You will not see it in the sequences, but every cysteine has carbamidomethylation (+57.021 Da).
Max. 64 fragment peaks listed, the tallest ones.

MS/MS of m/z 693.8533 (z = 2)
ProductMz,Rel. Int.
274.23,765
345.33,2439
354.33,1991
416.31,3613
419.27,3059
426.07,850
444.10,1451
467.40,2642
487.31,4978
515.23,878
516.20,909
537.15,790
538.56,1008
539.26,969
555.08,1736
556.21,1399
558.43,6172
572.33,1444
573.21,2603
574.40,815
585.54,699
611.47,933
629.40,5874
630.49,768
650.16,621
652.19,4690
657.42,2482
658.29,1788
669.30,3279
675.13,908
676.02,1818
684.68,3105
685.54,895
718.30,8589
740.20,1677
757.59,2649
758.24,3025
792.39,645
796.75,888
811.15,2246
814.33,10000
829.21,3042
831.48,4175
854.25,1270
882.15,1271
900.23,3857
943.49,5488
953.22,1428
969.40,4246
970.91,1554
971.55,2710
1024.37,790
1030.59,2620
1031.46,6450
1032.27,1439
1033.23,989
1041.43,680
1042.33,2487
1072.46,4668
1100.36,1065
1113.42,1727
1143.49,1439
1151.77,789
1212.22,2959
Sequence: SGVAEEGGAAAAAAVR - 99%
Elemental formula: C56H95N19O22; Precursor mass error: +1.5 ppm; Backbone bonds with an ion: 12 of 15; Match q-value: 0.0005; Source protein: homocysteine S-methyltransferase (LOC_Os12g41390, Q2QME6); Protein positions: 5-20; Protein's organism: Oryza sativa; Measured neutral mass: 1385.692 Da
Ions assigned: {"y2": 274.23, "y3": 345.33, "y4": 416.31, "b5-H2O": 426.07, "b5": 444.10, "y5": 487.31, "y12²⁺": 537.15, "b6-H2O": 555.08, "y6": 558.43, "y13²⁺": 572.33, "b6": 573.21, "b6 isotope": 574.40, "y7": 629.40, "y7 isotope": 630.49, "y15²⁺": 650.16, "b8-H2O": 669.30, "prec-H2O²⁺": 684.68, "b9-H2O": 740.20, "y9": 757.59, "b9": 758.24, "y10": 814.33, "b10": 829.21, "b11": 900.23, "y11": 943.49, "b12": 971.55, "b13-H2O": 1024.37, "b13": 1042.33, "y12": 1072.46, "b14": 1113.42, "y13": 1143.49}

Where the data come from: Source organism: Oryza sativa. The sample: material: undifferentiated cultured cells; extract: tryptic digest; fraction: SCX fraction 2. Protease for the digest: trypsin. Data were collected on LTQ Orbitrap. Fragment tolerance: 0.5 m/z.